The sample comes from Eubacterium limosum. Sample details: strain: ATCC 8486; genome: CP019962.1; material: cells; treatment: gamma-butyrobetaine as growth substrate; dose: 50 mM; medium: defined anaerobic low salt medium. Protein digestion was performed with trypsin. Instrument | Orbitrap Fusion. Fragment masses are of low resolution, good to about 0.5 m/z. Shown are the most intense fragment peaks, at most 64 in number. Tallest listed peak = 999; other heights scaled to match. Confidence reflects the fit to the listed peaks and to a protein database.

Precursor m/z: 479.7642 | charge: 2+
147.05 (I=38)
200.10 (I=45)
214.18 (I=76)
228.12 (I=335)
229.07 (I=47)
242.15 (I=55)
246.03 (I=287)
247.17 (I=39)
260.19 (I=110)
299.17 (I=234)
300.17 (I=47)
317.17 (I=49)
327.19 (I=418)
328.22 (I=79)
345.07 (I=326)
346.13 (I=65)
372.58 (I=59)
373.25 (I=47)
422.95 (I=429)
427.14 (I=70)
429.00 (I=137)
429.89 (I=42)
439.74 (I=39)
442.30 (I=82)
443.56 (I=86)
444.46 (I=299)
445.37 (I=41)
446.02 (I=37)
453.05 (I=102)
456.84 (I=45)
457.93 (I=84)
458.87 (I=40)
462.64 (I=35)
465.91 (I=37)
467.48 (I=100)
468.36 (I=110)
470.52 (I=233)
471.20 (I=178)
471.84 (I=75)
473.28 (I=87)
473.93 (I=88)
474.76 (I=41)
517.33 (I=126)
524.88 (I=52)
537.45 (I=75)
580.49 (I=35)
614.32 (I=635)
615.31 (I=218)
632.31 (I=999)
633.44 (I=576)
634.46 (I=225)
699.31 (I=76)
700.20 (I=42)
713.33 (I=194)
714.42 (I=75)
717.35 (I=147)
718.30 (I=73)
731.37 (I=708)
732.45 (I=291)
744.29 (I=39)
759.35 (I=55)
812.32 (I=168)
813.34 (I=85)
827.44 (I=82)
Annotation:
147.05 → y1 +K
260.19 → y2 +I
517.33 → y5 +DAA
632.31 → y6 +D
731.37 → y7 +V
422.95 → y8^2+ +L
228.12 → b3 +GGL
327.19 → b4 +V
442.30 → b5 +D
699.31 → b8 +DAA
812.32 → b9 +I
242.15 → y2-H2O
713.33 → y7-H2O
827.44 → y8-NH3
200.10 → a3
299.17 → a4
700.20 → b8 M+1
732.45 → y7 M+1
813.34 → b9 M+1
Peptide candidates:
  GGLVDDAAIK [very high]
Modified residues: none; Theoretical neutral mass: 957.5131 Da; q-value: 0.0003; Precursor neutral mass: 957.514 Da